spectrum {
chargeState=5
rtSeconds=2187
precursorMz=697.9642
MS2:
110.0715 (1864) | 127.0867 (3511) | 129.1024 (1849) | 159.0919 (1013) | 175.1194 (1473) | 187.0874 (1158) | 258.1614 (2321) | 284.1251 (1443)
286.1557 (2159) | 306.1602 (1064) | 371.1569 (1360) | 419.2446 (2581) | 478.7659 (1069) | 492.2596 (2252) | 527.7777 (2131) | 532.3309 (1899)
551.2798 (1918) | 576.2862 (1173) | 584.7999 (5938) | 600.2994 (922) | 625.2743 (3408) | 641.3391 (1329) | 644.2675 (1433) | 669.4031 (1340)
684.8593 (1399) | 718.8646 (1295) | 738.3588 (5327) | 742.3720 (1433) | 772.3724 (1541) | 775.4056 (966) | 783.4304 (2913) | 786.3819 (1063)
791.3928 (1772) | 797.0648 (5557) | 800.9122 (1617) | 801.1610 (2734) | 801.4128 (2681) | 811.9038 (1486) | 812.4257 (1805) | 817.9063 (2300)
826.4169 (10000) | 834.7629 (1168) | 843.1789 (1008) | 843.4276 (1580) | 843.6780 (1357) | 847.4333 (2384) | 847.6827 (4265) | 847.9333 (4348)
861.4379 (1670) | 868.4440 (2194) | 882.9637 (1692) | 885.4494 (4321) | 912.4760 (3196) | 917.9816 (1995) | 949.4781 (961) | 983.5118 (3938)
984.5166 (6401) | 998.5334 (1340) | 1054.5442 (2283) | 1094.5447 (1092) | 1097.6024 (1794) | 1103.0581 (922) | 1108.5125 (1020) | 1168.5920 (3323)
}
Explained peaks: 110.0715 (imm. H) | 159.0919 (imm. W) | 175.1194 (y1) | 258.1614 (a2) | 284.1251 (PAD internal) | 286.1557 (b2) | 306.1602 (y2) | 371.1569 (PADS internal) | 419.2446 (y3) | 492.2596 (y8²⁺) | 527.7777 (y9²⁺) | 532.3309 (y4) | 551.2798 (y15³⁺) | 576.2862 (y10-NH3²⁺) | 584.7999 (y10²⁺) | 625.2743 (PFDHQ internal) | 641.3391 (y11²⁺) | 644.2675 (b5) | 684.8593 (y12²⁺) | 738.3588 (PFDHQI internal) | 742.3720 (y13²⁺) | 783.4304 (y6) | 797.0648 (y21³⁺) | 817.9063 (y15-NH3²⁺) | 826.4169 (y15²⁺) | 834.7629 (y22³⁺) | 861.4379 (b14²⁺) | 882.9637 (y16²⁺) | 885.4494 (b7) | 912.4760 (y7) | 917.9816 (b15²⁺) | 983.5118 (y8) | 984.5166 (b8) | 1054.5442 (y9) | 1094.5447 (b19-NH3²⁺) | 1097.6024 (b9) | 1103.0581 (b19²⁺) | 1168.5920 (y10)
First choice: VWDNEKIVIPFDHQIPADSINAAENHILMR
P(correct): 99%
Modifications: none | Elemental formula: C156H241N43O46S | Calculated monoisotopic mass: 3484.7562 Da | Bond coverage: 19 of 29 | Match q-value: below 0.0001 | Species: Methanococcus maripaludis | Neutral mass: 3484.785 Da

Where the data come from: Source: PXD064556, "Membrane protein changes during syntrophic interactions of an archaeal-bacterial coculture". The study's record names Nitratidesulfovibrio vulgaris str. Hildenborough and Methanococcus maripaludis S2. Recorded for this sample: treatment: monoculture; material: whole cells; medium: CCMA medium, anaerobic, 37 °C; time: stationary phase. Enzyme: trypsin. Recorded with HCD fragmentation (instrument: Orbitrap Exploris 480).